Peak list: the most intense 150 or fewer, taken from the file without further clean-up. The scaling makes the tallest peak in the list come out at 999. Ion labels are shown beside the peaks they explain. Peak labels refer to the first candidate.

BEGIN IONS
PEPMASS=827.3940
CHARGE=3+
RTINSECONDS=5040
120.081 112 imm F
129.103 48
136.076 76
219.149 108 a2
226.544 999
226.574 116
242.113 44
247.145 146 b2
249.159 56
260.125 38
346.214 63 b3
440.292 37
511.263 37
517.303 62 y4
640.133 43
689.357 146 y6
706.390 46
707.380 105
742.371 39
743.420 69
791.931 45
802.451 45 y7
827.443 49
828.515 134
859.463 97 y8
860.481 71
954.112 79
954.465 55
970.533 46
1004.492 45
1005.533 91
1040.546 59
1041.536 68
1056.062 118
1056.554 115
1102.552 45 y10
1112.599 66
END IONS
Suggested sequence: VFVLDEADNM[Oxidation]LDQDGLGDQTLR
Estimated confidence: strong, 90%
Monoisotopic mass: 2479.1537 Da; Precursor mass error: +2.6 ppm; Bond coverage: 7 of 21; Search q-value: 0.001; Neutral mass: 2479.160 Da; Stretches of unproven order: V1-F2, L4-D12, Q13-D14, G17-D18, Q19-R22

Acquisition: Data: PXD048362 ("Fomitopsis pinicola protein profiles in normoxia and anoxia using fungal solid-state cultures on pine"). The sample is from Fomitopsis pinicola. The protease used was trypsin. Source instrument: Orbitrap Exploris 480.